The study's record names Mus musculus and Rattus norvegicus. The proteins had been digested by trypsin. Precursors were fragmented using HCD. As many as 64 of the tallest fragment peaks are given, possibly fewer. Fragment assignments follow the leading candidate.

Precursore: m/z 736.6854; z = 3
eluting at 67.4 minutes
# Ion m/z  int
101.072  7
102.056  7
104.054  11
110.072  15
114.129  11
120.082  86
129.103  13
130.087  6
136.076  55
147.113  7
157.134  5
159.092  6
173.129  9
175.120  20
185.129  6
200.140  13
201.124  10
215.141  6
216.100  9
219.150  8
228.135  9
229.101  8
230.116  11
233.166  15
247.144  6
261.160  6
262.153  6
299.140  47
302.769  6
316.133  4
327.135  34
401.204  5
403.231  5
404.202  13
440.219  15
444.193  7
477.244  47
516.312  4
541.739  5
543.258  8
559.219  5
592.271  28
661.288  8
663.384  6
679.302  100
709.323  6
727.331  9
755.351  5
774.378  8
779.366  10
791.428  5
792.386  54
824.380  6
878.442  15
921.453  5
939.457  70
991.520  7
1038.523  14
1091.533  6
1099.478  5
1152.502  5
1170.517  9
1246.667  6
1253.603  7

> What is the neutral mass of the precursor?
2207.034 Da, which is the difference m/z − 1.00728 multiplied by 3.

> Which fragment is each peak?
175.120 is y1+; 262.153 is y2+; 477.244 is y4+; 592.271 is y5+; 679.302 is y6+; 792.386 is y7+; 939.457 is y8+; 1038.523 is y9+; 327.135 is b2+; 440.219 is b3+; 727.331 is b6+; 824.380 is b7+; 1099.478 is b10+; 1170.517 is b11+; 661.288 is y6-H2O+; 774.378 is y7-H2O+; 921.453 is y8-H2O+; 709.323 is b6-H2O+; 1152.502 is b11-H2O+; 299.140 is a2+; 157.134 is LA-CO internal; 173.129 is LS-CO internal; 185.129 is LA internal; 201.124 is LS internal; 216.100 is TN internal; 219.150 is VF-CO internal; 228.135 is GAV internal; 229.101 is PM internal; 233.166 is FL-CO internal; 247.144 is VF internal; 261.160 is FL internal; 316.133 is PMS internal; 401.204 is LATD internal; 444.193 is PMSGA internal; 543.258 is PMSGAV internal; 104.054 is M immonium; 120.082 is F immonium; 136.076 is Y immonium

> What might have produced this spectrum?
YYLATDPMSGAVFLSDTNSR
How sure: almost certain, 99%
Alternative assignments: none in contention